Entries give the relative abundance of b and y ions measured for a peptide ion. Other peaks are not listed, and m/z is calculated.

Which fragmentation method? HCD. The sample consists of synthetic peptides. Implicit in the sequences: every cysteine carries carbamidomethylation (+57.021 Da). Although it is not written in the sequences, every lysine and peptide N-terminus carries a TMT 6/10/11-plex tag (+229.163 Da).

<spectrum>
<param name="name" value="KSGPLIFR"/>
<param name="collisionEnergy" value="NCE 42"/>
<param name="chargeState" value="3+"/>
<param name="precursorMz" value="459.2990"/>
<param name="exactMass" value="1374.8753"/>
<mz_array>366.244 175.119 471.313 414.771 789.462 322.187 435.271 702.430 645.408 337.734 294.218 527.855 548.355 731.482 941.618 587.428 674.460</mz_array>
<intensity_array>100 84 72 33 21 13 13 12 11 10 9 8 8 6 4 3 2</intensity_array>
<assignment>"b(3)²⁺" "y(1)" "b(5)²⁺" "b(4)²⁺" "y(7)" "y(2)" "y(3)" "y(6)" "y(5)" "b(2)²⁺" "b(1)²⁺" "b(6)²⁺" "y(4)" "b(3)" "b(5)" "b(1)" "b(2)"</assignment>
</spectrum>

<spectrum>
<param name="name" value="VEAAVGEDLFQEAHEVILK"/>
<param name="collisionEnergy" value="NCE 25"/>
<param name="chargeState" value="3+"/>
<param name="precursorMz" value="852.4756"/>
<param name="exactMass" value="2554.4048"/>
<mz_array>927.957 701.512 376.276 977.491 602.444 830.555 489.360 967.614 863.436 484.311 1034.033 778.456 1000.515 1090.575 1113.599 699.424 519.829 1260.667 648.380 1167.693 458.281 1588.806 721.914 1038.651 1049.573 329.239 600.355 885.488 584.350 1014.054 1517.769 529.318 1295.752 835.969 1114.094</mz_array>
<intensity_array>100 82 80 68 65 62 59 56 52 51 42 41 40 31 28 26 24 23 16 16 15 15 14 14 14 13 13 12 10 9 8 7 7 6 6</intensity_array>
<assignment>"b(15)²⁺" "y(4)" "y(1)" "b(16)²⁺" "y(3)" "y(5)" "y(2)" "y(6)" "b(14)²⁺" "y(6)²⁺" "b(17)²⁺" "y(11)²⁺" "b(8)" "b(18)²⁺" "b(9)" "b(5)" "y(7)²⁺" "b(10)" "y(9)²⁺" "y(8)" "b(2)" "b(13)" "y(10)²⁺" "y(7)" "y(17)²⁺" "b(1)" "b(4)" "b(7)" "y(8)²⁺" "y(16)²⁺" "b(12)" "b(3)" "y(9)" "y(12)²⁺" "y(18)²⁺"</assignment>
</spectrum>

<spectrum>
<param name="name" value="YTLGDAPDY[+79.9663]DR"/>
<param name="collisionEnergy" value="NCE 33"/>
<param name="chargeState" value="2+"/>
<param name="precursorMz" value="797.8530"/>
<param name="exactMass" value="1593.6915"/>
<mz_array>779.414 816.292 175.119 533.176 393.234 850.451 494.281 745.255 607.365 1062.531 988.341 1202.473 1420.587 664.387 1101.425 648.203 931.319 290.146 1305.560</mz_array>
<intensity_array>100 90 41 34 27 24 20 17 14 14 11 10 9 6 6 4 4 3 1</intensity_array>
<assignment>"b(5)" "y(6)" "y(1)" "y(3)" "b(1)" "b(6)" "b(2)" "y(5)" "b(3)" "b(8)" "y(8)" "y(10)" "b(10)" "b(4)" "y(9)" "y(4)" "y(7)" "y(2)" "b(9)"</assignment>
</spectrum>

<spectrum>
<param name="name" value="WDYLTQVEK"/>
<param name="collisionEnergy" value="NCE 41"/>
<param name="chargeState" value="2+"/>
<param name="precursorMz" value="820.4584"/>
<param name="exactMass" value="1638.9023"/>
<mz_array>531.276 694.340 376.276 505.318 807.424 416.250 604.387 833.493 908.472 1036.530 732.445 946.577 417.250 1109.640 1135.599 1224.667 1264.641</mz_array>
<intensity_array>100 38 33 21 20 17 16 11 10 10 8 4 3 3 3 3 1</intensity_array>
<assignment>"b(2)" "b(3)" "y(1)" "y(2)" "b(4)" "b(1)" "y(3)" "y(5)" "b(5)" "b(6)" "y(4)" "y(6)" "y(5)²⁺" "y(7)" "b(7)" "y(8)" "b(8)"</assignment>
</spectrum>

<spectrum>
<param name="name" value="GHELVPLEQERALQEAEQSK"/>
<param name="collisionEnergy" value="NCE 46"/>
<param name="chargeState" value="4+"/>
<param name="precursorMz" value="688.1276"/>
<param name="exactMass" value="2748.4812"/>
<mz_array>553.293 424.251 277.150 666.377 463.308 376.276 333.692 212.629 591.366 287.192 765.446 720.409 791.446 920.489 993.029 383.226 581.319 759.410 823.439 1048.547 232.158 694.888 794.936 944.502</mz_array>
<intensity_array>100 68 56 47 44 35 26 19 18 16 15 8 4 3 3 2 2 2 2 2 1 1 1 1</intensity_array>
<assignment>"b(3)" "b(2)" "b(3)²⁺" "b(4)" "y(2)" "y(1)" "b(4)²⁺" "b(2)²⁺" "y(3)" "b(1)" "b(5)" "y(4)" "y(5)" "y(6)" "y(15)²⁺" "b(5)²⁺" "y(8)²⁺" "y(11)²⁺" "y(12)²⁺" "y(7)" "y(2)²⁺" "y(10)²⁺" "b(12)²⁺" "y(14)²⁺"</assignment>
</spectrum>

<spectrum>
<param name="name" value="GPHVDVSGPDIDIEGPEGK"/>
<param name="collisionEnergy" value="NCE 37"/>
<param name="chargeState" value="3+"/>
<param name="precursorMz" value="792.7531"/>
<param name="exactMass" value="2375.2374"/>
<mz_array>716.414 368.203 595.804 433.297 659.393 709.859 735.399 845.457 521.303 834.467 562.340 620.372 330.200 417.737 461.253 921.499 376.276 489.764 978.521 261.155 958.541 1073.568 310.690 652.346 1190.600 287.192 538.290 358.711 1418.711 384.244 766.401 1075.573 1186.652 1303.684</mz_array>
<intensity_array>100 82 79 75 60 57 57 41 34 30 27 27 24 23 20 20 19 19 17 15 10 10 8 8 8 7 6 5 5 3 1 1 1 1</intensity_array>
<assignment>"y(5)" "b(5)²⁺" "b(10)²⁺" "y(2)" "y(4)" "b(12)²⁺" "b(5)" "y(6)" "b(3)" "b(6)" "y(3)" "b(4)" "y(4)²⁺" "b(6)²⁺" "b(7)²⁺" "b(7)" "y(1)" "b(8)²⁺" "b(8)" "b(3)²⁺" "y(7)" "y(8)" "b(4)²⁺" "b(11)²⁺" "b(10)" "b(1)" "b(9)²⁺" "y(5)²⁺" "b(12)" "b(2)" "b(13)²⁺" "b(9)" "y(9)" "b(11)"</assignment>
</spectrum>

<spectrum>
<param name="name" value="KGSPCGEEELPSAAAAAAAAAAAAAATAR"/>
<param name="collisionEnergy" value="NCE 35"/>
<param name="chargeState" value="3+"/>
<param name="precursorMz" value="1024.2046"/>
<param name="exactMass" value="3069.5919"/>
<mz_array>716.861 773.403 1525.808 652.339 986.538 1057.575 1128.612 915.501 1432.714 844.464 1199.649 1545.798 936.482 1270.686 587.818 972.001 702.389 865.445 900.964 731.482 1428.755 631.352 1007.519 175.119 1303.672 1341.723 587.428 494.786 560.315 1043.038 1174.629 523.297 821.929 988.565 1078.557 366.244 489.278 246.156 418.241 644.450 1638.892 1767.935</mz_array>
<intensity_array>100 69 46 32 30 26 26 25 22 20 20 19 17 16 14 12 11 10 10 9 8 7 7 6 6 6 5 4 4 4 4 3 3 3 3 2 2 1 1 1 1 1</intensity_array>
<assignment>"b(9)²⁺" "b(10)²⁺" "y(19)" "b(8)²⁺" "y(12)" "y(13)" "y(14)" "y(11)" "b(9)" "y(10)" "y(15)" "b(10)" "b(14)²⁺" "y(16)" "b(7)²⁺" "b(15)²⁺" "y(8)" "b(12)²⁺" "b(13)²⁺" "b(3)" "y(18)" "y(7)" "b(16)²⁺" "y(1)" "b(8)" "y(17)" "b(1)" "b(5)²⁺" "y(6)" "b(17)²⁺" "b(7)" "b(6)²⁺" "b(11)²⁺" "b(5)" "b(18)²⁺" "b(3)²⁺" "y(5)" "y(2)" "y(4)" "b(2)" "y(20)" "y(21)"</assignment>
</spectrum>